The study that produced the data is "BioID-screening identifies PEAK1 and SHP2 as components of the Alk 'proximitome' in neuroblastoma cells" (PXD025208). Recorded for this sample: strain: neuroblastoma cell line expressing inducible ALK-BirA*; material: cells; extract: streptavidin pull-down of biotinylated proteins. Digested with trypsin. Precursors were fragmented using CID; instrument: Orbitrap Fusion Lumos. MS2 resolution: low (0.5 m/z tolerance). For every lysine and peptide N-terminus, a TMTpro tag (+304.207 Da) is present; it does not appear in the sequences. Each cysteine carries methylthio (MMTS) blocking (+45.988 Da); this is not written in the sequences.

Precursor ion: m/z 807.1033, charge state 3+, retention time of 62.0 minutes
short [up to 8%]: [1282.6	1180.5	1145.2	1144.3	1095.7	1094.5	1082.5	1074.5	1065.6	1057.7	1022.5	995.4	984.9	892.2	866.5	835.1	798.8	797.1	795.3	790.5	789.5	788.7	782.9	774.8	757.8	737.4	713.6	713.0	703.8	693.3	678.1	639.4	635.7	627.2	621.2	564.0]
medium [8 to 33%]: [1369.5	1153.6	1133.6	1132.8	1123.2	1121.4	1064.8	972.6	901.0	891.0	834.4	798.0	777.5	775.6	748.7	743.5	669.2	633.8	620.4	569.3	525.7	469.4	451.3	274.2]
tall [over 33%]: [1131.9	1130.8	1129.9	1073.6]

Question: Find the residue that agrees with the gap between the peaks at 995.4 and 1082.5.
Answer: The separation is 87.1, consistent with serine (S) at residue mass 87.0.

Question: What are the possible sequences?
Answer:
#1 AKEISEASENIYSDVR - 99%

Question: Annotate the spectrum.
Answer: 274.2 y2 | 469.4 b3^2+ | 525.7 b4^2+ | 569.3 b5^2+ | 633.8 b6^2+ | 639.4 y5 | 713.0 b8^2+ | 777.5 b9^2+ | 834.4 b10^2+ | 866.5 y7 | 891.0 b11^2+ | 972.6 b12^2+ | 995.4 y8 | 1022.5 y15^2+ | 1064.8 b14-H2O^2+ | 1073.6 b14^2+ | 1082.5 y9 | 1123.2 b15^2+ | 1153.6 y10 | 1282.6 y11 | 1369.5 y12

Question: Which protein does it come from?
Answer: Protein ELYS (AHCTF1, Q8WYP5), residues 1779 to 1794.